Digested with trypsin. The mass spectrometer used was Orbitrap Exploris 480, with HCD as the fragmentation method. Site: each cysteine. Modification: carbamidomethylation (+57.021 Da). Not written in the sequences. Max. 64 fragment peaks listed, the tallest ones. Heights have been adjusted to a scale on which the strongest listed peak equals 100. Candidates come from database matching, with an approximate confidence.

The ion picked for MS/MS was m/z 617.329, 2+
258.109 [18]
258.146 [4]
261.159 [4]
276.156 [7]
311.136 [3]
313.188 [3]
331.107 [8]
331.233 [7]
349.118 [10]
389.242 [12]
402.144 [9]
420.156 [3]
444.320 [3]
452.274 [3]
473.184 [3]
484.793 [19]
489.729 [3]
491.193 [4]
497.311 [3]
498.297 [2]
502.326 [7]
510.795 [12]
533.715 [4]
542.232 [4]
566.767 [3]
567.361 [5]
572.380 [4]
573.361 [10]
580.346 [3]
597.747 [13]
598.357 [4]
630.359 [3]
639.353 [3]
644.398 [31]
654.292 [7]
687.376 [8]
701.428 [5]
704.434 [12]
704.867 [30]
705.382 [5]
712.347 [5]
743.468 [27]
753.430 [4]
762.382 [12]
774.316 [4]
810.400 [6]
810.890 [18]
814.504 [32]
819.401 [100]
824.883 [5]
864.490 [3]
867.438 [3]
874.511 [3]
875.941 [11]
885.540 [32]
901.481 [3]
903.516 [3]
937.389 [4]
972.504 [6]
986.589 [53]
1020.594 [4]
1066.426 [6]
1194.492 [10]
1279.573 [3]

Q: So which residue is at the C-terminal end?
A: That is lysine (K).

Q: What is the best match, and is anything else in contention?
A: SCTAAVAALLEK
Confidence: 0.99

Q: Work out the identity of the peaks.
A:
276.156: y2
389.242: y3
502.326: y4
573.361: y5
644.398: y6
743.468: y7
814.504: y8
885.540: y9
986.589: y10
349.118: b3
420.156: b4
491.193: b5
258.146: y2-H2O
484.793: y10-H2O++
331.107: b3-H2O
402.144: b4-H2O
473.184: b5-H2O
313.188: int AAVA